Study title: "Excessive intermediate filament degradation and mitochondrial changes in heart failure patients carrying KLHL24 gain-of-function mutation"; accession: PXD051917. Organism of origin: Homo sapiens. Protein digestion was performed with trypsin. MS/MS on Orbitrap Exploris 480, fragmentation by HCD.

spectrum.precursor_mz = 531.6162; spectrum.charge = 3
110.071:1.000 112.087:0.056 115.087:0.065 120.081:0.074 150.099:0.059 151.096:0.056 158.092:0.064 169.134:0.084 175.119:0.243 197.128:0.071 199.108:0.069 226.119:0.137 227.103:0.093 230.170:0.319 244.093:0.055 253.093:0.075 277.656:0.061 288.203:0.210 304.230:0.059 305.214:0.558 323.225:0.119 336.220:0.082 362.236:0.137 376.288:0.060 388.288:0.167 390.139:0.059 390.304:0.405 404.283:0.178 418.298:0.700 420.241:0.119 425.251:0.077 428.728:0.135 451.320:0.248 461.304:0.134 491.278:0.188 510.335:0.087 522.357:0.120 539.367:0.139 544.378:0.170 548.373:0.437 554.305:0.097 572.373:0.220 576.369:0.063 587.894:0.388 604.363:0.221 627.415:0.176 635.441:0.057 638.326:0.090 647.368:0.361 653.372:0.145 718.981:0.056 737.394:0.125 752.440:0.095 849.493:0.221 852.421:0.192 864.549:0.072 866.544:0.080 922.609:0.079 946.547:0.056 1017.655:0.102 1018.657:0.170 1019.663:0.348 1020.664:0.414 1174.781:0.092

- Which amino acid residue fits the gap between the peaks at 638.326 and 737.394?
  Subtraction gives 99.068, which matches the residue mass of valine (V) (99.068).

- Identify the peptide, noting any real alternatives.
  (+304.21)-DALHDVQFSTR
How sure: 0.99
Lower-ranked matches: none

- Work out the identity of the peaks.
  {"immonium H": 110.07, "immonium R-NH3": 112.09, "immonium F": 120.08, "y1-NH3": 158.09, "y1": 175.12, "intact tag": 305.21, "b1": 420.24, "b5++": 428.73, "b2": 491.28, "a3": 576.37, "b3": 604.36, "y5": 638.33, "y6": 737.39, "y7": 852.42}

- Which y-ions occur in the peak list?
  y1, y5, y6 and y7.